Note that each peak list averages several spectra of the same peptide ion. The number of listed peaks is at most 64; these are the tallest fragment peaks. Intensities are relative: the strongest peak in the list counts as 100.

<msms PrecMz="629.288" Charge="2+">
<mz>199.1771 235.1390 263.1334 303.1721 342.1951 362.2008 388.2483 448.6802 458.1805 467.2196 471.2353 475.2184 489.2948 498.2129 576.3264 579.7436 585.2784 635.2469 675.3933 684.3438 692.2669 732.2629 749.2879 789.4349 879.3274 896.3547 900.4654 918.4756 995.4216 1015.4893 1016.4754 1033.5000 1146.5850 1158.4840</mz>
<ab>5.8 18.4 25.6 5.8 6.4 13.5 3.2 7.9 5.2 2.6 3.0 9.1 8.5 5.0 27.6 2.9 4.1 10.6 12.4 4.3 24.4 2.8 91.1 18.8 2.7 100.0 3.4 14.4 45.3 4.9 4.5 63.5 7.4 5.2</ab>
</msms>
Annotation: a2 235.1390, b2 263.1334, y3 303.1721, b3 362.2008, y9++ 448.6802, internal-YVFG 467.2196, y5 475.2184, y10++ 498.2129, y11++ 579.7436, y6 635.2469, y7 692.2669, y8-NH3 732.2629, y8 749.2879, y9-NH3 879.3274, y9 896.3547, y10 995.4216, y11 1158.4840
Top candidate: VYVFGGC(cam)GDAGR
How sure: near certain
PTMs: carbamidomethylation on C7; Chemical formula: C54H80N16O17S; Calculated monoisotopic mass: 1256.5608 Da; Share of listed intensity explained: 65%; Residues whose order the peaks leave open: G8-D9, A10-R12

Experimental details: This one is from Zea mays. Precursor fragmentation: CID.